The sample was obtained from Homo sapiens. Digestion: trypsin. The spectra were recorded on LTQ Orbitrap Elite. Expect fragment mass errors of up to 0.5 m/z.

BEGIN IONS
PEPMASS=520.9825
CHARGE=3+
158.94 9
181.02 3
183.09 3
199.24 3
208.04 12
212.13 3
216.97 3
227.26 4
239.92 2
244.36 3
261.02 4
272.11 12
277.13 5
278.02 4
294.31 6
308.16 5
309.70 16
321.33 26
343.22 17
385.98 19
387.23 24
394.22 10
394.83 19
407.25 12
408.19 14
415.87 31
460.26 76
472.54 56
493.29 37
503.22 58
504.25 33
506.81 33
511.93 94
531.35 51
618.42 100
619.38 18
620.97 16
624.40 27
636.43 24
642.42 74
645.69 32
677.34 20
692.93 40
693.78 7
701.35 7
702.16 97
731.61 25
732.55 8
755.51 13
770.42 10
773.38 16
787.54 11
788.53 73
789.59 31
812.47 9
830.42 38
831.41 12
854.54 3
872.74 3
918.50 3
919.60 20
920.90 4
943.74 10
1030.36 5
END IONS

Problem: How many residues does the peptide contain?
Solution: The peptide is 16 residues long.

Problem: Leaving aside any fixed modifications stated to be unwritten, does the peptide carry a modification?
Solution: Yes. Present: a SILAC label on K16.

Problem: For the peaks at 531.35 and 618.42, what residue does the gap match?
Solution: A difference of 87.07 is observed; it matches serine (S), residue mass 87.03.

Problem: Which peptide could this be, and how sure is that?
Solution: SALASVIMGLSPILGK[+4.0251]
How sure: almost certain

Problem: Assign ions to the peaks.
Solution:
208.04,y2
321.33,y3
531.35,y5
618.42,y6
309.70,y6^2+
731.61,y7
788.53,y8
394.83,y8^2+
919.60,y9
460.26,y9^2+
645.69,y13^2+
702.16,y14^2+
272.11,b3
343.22,b4
642.42,b7
773.38,b8
387.23,b8^2+
830.42,b9
415.87,b9^2+
472.54,b10^2+
620.97,b13^2+
677.34,b14^2+
385.98,y8-H2O^2+
636.43,y13-H2O^2+
624.40,b7-H2O
812.47,b9-H2O
506.81,b11-H2O^2+
619.38,y6 iso1
732.55,y7 iso1
789.59,y8 iso1
831.41,b9 iso1

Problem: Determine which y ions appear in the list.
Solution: y2, y3, y5, y6, y7, y8, y9, y13 and y14.

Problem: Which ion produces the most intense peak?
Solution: m/z 618.42 is due to y6, that is, the last 6 residues (SPILGK), charge 1+.

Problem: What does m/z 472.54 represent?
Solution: The peak at m/z 472.54 comes from b10^2+, that is, the first 10 residues (SALASVIMGL), charge 2+.

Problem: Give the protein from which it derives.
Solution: Serine/threonine-protein phosphatase 2A 65 kDa regulatory subunit A alpha isoform (PPP2R1A, P30153), residues 343 to 358.